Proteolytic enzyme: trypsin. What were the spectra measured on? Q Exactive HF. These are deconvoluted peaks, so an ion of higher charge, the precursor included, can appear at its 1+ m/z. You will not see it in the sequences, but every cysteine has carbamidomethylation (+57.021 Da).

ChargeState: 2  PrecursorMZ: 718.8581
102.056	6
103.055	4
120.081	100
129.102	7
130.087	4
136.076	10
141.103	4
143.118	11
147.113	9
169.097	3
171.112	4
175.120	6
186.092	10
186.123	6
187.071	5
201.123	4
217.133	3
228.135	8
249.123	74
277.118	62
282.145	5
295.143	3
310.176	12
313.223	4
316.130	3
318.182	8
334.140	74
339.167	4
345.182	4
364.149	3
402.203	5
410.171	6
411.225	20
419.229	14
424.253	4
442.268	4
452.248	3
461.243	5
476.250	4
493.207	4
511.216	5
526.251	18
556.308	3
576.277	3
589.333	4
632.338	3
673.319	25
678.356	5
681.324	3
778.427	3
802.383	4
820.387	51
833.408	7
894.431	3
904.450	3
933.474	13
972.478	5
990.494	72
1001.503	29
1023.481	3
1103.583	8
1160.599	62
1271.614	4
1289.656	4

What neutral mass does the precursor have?
A neutral mass of 1435.702 Da follows from (m/z − 1.00728) × 2.

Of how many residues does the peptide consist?
A total of 12 residues.

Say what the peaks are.
| m/z | ion |
|---|---|
| 147.113 | y1 +K |
| 310.176 | y2 +Y |
| 411.225 | y3 +T |
| 526.251 | y4 +D |
| 673.319 | y5 +F |
| 820.387 | y6 +F |
| 933.474 | y7 +I |
| 990.494 | y8 +G |
| 1103.583 | y9 +L |
| 1160.599 | y10 +G |
| 277.118 | b2 +FE |
| 334.140 | b3 +G |
| 129.102 | y1-H2O |
| 130.087 | y1-NH3 |
| 802.383 | y6-H2O |
| 972.478 | y8-H2O |
| 316.130 | b3-H2O |
| 249.123 | a2 |
| 143.118 | internal-GL-CO |
| 171.112 | internal-GL |
| 187.071 | internal-EG |
| 228.135 | internal-GLG |
| 295.143 | internal-FF |
| 318.182 | internal-GIF |
| 364.149 | internal-FDT |
| 410.171 | internal-FFD |
| 511.216 | internal-FFDT |
| 102.056 | E immonium |
| 120.081 | F immonium |
| 136.076 | Y immonium |

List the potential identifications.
{"FEGLGIFFDTYK": "confident, 99%"}

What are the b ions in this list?
b2 and b3.

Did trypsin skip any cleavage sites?
None were missed.